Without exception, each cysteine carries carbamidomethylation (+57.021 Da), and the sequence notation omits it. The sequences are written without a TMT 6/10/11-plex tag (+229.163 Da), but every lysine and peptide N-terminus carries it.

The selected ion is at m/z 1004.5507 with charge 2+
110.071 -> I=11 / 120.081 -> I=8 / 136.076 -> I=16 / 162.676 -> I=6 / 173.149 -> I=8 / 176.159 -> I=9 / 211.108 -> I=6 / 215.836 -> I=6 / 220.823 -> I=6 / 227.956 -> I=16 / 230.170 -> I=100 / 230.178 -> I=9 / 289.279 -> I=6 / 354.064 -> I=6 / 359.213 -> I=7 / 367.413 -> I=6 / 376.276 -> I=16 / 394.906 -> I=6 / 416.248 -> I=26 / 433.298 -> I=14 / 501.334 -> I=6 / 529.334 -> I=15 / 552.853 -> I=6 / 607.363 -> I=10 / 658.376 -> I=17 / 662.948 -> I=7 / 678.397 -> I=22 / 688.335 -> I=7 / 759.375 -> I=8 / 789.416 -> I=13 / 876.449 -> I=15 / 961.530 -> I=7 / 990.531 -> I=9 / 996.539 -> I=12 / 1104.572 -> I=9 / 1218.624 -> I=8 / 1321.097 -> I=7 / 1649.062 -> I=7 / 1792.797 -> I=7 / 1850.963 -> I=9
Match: WLEMSINNIASSGK 0.99
PTMs: only the fixed ones; Formula: C83[13C]8H148N20[15N]2O26S; Backbone bonds with an ion: 9 of 13; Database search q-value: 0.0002; Protein: Glycogen phosphorylase (Glyp, Q9XTL9); Organism: Drosophila melanogaster; Neutral mass: 2007.087 Da; Residues whose order the peaks leave open: I6-I9
Fragment matches:
110.071 -> I=11 ? / 120.081 -> I=8 ? / 136.076 -> I=16 ? / 162.676 -> I=6 ? / 173.149 -> I=8 ? / 176.159 -> I=9 ? / 211.108 -> I=6 ? / 215.836 -> I=6 ? / 220.823 -> I=6 ? / 227.956 -> I=16 ? / 230.170 -> I=100 whole tag / 230.178 -> I=9 ? / 289.279 -> I=6 ? / 354.064 -> I=6 ? / 359.213 -> I=7 ? / 367.413 -> I=6 ? / 376.276 -> I=16 y1 / 394.906 -> I=6 ? / 416.248 -> I=26 b1 / 433.298 -> I=14 y2 / 501.334 -> I=6 a2 / 529.334 -> I=15 b2 / 552.853 -> I=6 ? / 607.363 -> I=10 y4 / 658.376 -> I=17 b3 / 662.948 -> I=7 ? / 678.397 -> I=22 y5 / 688.335 -> I=7 ? / 759.375 -> I=8 ? / 789.416 -> I=13 b4 / 876.449 -> I=15 b5 / 961.530 -> I=7 ? / 990.531 -> I=9 ? / 996.539 -> I=12 ? / 1104.572 -> I=9 ? / 1218.624 -> I=8 ? / 1321.097 -> I=7 ? / 1649.062 -> I=7 ? / 1792.797 -> I=7 ? / 1850.963 -> I=9 ?

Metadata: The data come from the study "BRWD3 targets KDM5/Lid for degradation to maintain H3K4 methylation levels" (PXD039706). The sample analysed here came from Drosophila melanogaster. Experimental condition: material: embryos; time: 18-24 h after egg laying; extract: anti-HA immunoprecipitation; mixed conditions: BRWD3-HA IP and Oregon-R control IP, 3 replicates each. Proteolytic enzyme: trypsin. Instrument = Orbitrap Fusion; fragmentation = HCD.